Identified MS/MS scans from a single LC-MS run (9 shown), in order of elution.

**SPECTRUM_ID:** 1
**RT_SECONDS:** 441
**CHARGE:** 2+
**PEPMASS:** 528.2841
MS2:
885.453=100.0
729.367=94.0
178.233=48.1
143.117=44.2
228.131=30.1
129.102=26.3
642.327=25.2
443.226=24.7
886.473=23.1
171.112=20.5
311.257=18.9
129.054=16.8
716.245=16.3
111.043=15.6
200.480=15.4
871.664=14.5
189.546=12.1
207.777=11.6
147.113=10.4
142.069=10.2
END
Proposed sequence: AVGVSAAHTSR, probability 90%
Modified residues: none
Molecular formula: C43H74N16O15
Share of listed intensity explained: 59%
Observed mass: 1054.554 Da
Marked peaks: a2+ at 143.117 | b2+ at 171.112 | b3+ at 228.131 | y9++ at 443.226 | y6+ at 642.327 | y7+ at 729.367 | y9+ at 885.453

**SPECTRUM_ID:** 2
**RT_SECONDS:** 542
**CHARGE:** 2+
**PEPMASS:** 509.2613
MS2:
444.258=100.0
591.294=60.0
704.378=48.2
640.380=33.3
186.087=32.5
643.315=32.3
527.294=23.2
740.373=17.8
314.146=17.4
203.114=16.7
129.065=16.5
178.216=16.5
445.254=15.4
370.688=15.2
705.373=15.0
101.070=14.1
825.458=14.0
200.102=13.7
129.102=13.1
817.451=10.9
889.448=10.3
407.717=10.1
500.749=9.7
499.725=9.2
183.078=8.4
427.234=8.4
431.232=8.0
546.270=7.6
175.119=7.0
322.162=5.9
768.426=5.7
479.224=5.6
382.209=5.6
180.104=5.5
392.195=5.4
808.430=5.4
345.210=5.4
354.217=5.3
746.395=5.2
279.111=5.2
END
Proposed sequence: GAGQIM[Oxidation]PTAR, probability 99%
Modified residues: oxidation on M6
Molecular formula: C41H72N14O14S
Share of listed intensity explained: 61%
Observed mass: 1016.508 Da
Marked peaks: a2+ at 101.070 | b2+ at 129.065 | y1+ at 175.119 | b3+ at 186.087 | b4+ at 314.146 | y7-H2O++ at 407.717 | b5+ at 427.234 | y4+ at 444.258 | p-NH3++ at 500.749 | y5-CH4SO+ at 527.294 | y5+ at 591.294 | y6-CH4SO+ at 640.380 | y6+ at 704.378 | y8-CH4SO+ at 825.458 | y8+ at 889.448

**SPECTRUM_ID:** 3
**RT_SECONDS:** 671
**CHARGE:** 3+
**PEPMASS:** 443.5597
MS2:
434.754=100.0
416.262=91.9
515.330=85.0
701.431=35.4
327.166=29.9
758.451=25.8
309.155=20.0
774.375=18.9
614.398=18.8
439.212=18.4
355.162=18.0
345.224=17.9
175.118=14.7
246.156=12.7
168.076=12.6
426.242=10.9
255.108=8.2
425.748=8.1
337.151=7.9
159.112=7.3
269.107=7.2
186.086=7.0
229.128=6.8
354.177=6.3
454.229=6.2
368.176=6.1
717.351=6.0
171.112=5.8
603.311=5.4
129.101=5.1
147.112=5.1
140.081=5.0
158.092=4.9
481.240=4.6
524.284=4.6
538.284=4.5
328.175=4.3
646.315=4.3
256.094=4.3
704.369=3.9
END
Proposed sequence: HMVAVSTNADGVK, probability 90%
Modified residues: none
Molecular formula: C55H93N17O19S
Share of listed intensity explained: 11%
Observed mass: 1327.657 Da
Marked peaks: y1-H2O+ at 129.101 | y1+ at 147.112 | b2+ at 269.107 | b3+ at 368.176 | b4+ at 439.212 | b5+ at 538.284 | y6+ at 603.311 | y7+ at 704.369 | y8-NH3+ at 774.375

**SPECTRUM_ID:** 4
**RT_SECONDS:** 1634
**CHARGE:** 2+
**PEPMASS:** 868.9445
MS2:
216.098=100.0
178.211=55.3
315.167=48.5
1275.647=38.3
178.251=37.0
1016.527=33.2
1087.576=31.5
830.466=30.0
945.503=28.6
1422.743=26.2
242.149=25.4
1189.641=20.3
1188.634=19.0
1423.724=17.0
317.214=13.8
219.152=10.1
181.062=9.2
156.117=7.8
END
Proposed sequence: SQVFSTAADGQTQVGIK, probability 99%
Modified residues: none
Molecular formula: C74H121N21O27
Share of listed intensity explained: 71%
Observed mass: 1735.874 Da
Marked peaks: b2+ at 216.098 | b3+ at 315.167 | y3+ at 317.214 | y8+ at 830.466 | y9+ at 945.503 | y10+ at 1016.527 | y11+ at 1087.576 | y12+ at 1188.634 | y12+ iso1 at 1189.641 | y13+ at 1275.647 | y14+ at 1422.743

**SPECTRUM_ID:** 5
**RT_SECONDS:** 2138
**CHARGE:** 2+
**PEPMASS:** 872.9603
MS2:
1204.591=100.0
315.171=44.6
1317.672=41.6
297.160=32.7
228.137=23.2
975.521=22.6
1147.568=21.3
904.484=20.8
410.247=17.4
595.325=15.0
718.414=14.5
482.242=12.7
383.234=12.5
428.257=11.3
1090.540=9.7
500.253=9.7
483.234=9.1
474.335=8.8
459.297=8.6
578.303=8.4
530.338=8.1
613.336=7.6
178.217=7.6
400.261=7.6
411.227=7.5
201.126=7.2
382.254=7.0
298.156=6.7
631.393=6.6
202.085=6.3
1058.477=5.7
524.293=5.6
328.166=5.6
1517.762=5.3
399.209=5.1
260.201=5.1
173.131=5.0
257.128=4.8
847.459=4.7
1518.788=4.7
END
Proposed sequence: LNSLLGGDAGESTAQALK, probability 99%
Modified residues: none
Molecular formula: C73H125N21O28
Share of listed intensity explained: 75%
Observed mass: 1743.906 Da
Marked peaks: internal SL-CO at 173.131 | internal SL at 201.126 | internal NS at 202.085 | b2+ at 228.137 | y2+ at 260.201 | b3-H2O+ at 297.160 | b3+ at 315.171 | a4+ at 400.261 | b4-H2O+ at 410.247 | b4-NH3+ at 411.227 | b4+ at 428.257 | y4+ at 459.297 | y5+ at 530.338 | y6+ at 631.393 | y7+ at 718.414 | y8+ at 847.459 | y9+ at 904.484 | y10+ at 975.521 | y11+ at 1090.540 | y12+ at 1147.568 | y13+ at 1204.591 | y14+ at 1317.672

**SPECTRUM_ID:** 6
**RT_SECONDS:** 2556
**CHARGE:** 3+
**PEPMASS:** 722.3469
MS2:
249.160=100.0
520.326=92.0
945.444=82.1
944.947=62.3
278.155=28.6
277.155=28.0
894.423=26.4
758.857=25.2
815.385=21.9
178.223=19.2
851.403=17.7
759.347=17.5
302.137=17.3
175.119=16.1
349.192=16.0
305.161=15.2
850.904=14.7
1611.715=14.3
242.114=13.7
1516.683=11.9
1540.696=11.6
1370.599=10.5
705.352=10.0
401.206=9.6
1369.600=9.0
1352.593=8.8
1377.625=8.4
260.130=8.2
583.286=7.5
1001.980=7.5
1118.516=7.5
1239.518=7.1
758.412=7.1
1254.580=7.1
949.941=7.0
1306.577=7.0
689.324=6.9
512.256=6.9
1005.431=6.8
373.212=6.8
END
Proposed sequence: YLTSALFDEQREEAYAMK, probability 99%
Modified residues: none
Molecular formula: C96H145N23O32S
Share of listed intensity explained: 58%
Observed mass: 2164.019 Da
Marked peaks: a2+ at 249.160 | b2+ at 277.155 | y2+ at 278.155 | y3+ at 349.192 | internal LTSA at 373.212 | y4+ at 512.256 | y5+ at 583.286 | y13++ at 815.385 | y14++ at 850.904 | y14++ iso1 at 851.403 | y15++ at 894.423 | y16++ at 944.947 | y16++ iso1 at 945.444 | y10+ at 1254.580 | y11-NH3+ at 1352.593 | y11+ at 1369.600 | y11+ iso1 at 1370.599 | y12+ at 1516.683

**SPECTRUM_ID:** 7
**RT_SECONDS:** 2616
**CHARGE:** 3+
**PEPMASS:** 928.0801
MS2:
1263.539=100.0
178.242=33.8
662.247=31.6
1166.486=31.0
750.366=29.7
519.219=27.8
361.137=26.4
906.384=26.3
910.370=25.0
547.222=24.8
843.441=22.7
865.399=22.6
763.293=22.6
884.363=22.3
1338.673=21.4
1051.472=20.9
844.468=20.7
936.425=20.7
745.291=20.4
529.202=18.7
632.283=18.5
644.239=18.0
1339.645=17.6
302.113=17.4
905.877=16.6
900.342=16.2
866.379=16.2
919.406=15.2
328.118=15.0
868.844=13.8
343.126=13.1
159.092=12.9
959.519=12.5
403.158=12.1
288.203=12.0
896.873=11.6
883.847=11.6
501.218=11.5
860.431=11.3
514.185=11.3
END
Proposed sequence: VKQEFVEVDGDDSAPDDADMMAELR, probability 90%
Modified residues: none
Molecular formula: C115H180N30O46S2
Share of listed intensity explained: 38%
Observed mass: 2781.218 Da
Marked peaks: y2+ at 288.203 | y11++ at 632.283 | y6+ at 750.366 | b7-NH3+ at 843.441 | y7+ at 865.399 | b16++ at 866.379 | y8-NH3+ at 919.406 | y8+ at 936.425 | b8+ at 959.519 | y9+ at 1051.472 | y10+ at 1166.486 | y11+ at 1263.539

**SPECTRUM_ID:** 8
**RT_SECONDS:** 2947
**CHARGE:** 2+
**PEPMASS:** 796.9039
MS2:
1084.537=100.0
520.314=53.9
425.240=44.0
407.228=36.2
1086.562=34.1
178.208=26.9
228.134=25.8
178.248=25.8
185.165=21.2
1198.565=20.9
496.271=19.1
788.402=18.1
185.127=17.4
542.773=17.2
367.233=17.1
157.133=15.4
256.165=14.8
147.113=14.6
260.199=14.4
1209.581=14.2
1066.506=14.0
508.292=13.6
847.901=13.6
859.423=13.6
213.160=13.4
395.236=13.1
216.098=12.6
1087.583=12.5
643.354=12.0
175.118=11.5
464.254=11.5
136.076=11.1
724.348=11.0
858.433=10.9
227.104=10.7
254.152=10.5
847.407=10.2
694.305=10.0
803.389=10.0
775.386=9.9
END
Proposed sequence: [Gln->pyro-Glu]-QAVINPENTFYSVK, probability 90%
Modified residues: cyclisation to pyroglutamate on the N-terminus
Molecular formula: C73H109N17O23
Share of listed intensity explained: 35%
Observed mass: 1591.793 Da
Marked peaks: immonium Y at 136.076 | y1+ at 147.113 | a3+ at 254.152 | a4+ at 367.233 | b4+ at 395.236 | y4+ at 496.271 | y9++ at 542.773 | y5+ at 643.354 | p-NH3++ at 788.402 | y7+ at 858.433 | y9-H2O+ at 1066.506 | y9+ at 1084.537 | y10+ at 1198.565

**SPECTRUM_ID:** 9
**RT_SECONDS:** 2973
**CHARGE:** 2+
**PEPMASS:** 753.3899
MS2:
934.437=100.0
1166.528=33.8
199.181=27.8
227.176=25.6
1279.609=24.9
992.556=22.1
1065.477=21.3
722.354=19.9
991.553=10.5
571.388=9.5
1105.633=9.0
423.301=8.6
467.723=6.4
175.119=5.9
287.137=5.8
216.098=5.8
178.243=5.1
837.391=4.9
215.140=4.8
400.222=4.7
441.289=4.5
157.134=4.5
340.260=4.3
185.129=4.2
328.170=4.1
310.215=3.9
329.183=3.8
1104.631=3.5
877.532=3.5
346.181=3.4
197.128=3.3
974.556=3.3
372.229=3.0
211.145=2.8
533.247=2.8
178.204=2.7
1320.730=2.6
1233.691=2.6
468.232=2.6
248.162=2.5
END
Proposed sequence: LILTMPDSMSIER, probability 99%
Modified residues: none
Molecular formula: C64H112N16O21S2
Share of listed intensity explained: 74%
Observed mass: 1504.765 Da
Marked peaks: y1+ at 175.119 | internal LT-H2O at 197.128 | a2+ at 199.181 | internal LT at 215.140 | b2+ at 227.176 | y2-NH3+ at 287.137 | internal LTM-H2O at 328.170 | b3+ at 340.260 | internal LTM at 346.181 | y3-NH3+ at 400.222 | b4-H2O+ at 423.301 | y8++ at 467.723 | y9++ at 533.247 | y6+ at 722.354 | y7+ at 837.391 | y8+ at 934.437 | y9+ at 1065.477 | y10+ at 1166.528 | y11+ at 1279.609

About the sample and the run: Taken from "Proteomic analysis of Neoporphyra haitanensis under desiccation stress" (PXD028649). Species sampled: Pyropia haitanensis. The study asks how the intertidal red alga Neoporphyra haitanensis responds at the protein level to desiccation and rehydration cycling. Thalli were air-dried to set relative water contents and then rehydrated. These runs compare fully hydrated thalli with thalli dried to 5% relative water content, using label-free proteomics. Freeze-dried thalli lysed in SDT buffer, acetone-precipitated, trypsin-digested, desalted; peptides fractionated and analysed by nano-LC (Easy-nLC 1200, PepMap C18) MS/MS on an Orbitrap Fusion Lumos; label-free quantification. Conditions of this sample: material: thalli; treatment: desiccation to 5% relative water content. The sample was digested using trypsin. MS/MS on Orbitrap Fusion Lumos, fragmentation by HCD.